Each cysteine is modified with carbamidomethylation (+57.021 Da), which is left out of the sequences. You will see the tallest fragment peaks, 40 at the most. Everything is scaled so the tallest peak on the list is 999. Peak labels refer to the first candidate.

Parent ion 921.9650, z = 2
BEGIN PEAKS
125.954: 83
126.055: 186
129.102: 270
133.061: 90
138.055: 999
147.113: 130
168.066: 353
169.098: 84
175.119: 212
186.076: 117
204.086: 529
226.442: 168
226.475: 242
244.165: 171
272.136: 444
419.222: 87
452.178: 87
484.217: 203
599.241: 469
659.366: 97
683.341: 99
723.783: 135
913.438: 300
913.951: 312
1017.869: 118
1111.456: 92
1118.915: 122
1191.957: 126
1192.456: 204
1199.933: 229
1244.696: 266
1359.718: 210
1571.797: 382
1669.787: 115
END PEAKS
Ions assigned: 175.119: y1 | 272.136: b2 | 484.217: b4 | 599.241: b5 | 1244.696: y11 | 1359.718: y12 | 1571.797: y14 | 1669.787: y15-17
Sequences that fit:
1. RDPDDTSEQLVIVAER (90%)
Modified residues: none; Monoisotopic mass: 1841.9119 Da; Precursor mass error: +1.9 ppm; Intensity explained: 30%; Bond coverage: 4 of 15; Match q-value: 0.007; Measured neutral mass: 1841.915 Da; Order taken from the database: R1-D2, P3-D4, T6-E15

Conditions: Sample conditions: organism: Mycobacterium smegmatis; material: cell lysate immunoprecipitate; treatment: anti-FLAG pull-down; time: 12 h growth. Protease used: trypsin. Fragmentation: HCD; instrument: orbitrap.